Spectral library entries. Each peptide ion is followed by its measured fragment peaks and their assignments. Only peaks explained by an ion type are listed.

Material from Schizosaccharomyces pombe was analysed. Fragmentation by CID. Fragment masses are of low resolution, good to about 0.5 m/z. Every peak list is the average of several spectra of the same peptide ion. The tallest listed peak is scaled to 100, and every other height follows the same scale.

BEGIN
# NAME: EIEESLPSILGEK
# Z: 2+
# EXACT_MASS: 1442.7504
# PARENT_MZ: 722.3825
mz;Int.;Ion
259.20;3;y2-NH3
333.20;3;y3
372.20;2;b3
446.30;5;y4
483.20;4;b4-H2O
570.30;5;b5-H2O
588.30;3;b5
601.40;2;y11 2+
646.40;3;y6
647.30;1;y6 13C
683.20;14;b6-H2O
684.30;2;b6-H2O 13C
701.30;19;b6
702.40;2;b6 13C
743.40;100;y7
744.40;6;y7 13C
856.50;13;y8
943.50;13;y9
944.50;1;y9 13C
1072.50;6;y10
1093.60;2;b10-H2O
1201.70;6;y11
END
Chance of being right: 99%

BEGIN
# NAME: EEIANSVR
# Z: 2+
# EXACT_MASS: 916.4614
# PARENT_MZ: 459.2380
mz;Int.;Ion
158.20;3;y1-NH3
175.10;14;y1
259.10;4;b2
274.30;7;y2
330.30;10;y6 2+
361.30;36;y3
450.10;100;precursor-H2O 2+
475.20;27;y4
539.40;17;b5-H2O
546.40;27;y5
547.50;3;y5 13C
626.40;6;b6-H2O
659.50;7;y6
END
Chance of being right: 99%

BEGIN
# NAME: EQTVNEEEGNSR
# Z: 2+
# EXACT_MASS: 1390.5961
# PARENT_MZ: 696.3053
mz;Int.;Ion
262.20;4;y2
346.10;3;y6 2+
433.10;14;y4
562.20;13;y5
568.00;17;y10 2+
673.20;21;y6-H2O or a6
683.30;10;b6-H2O
820.50;16;y7
934.40;100;y8
1134.40;11;y10
END
Chance of being right: 99%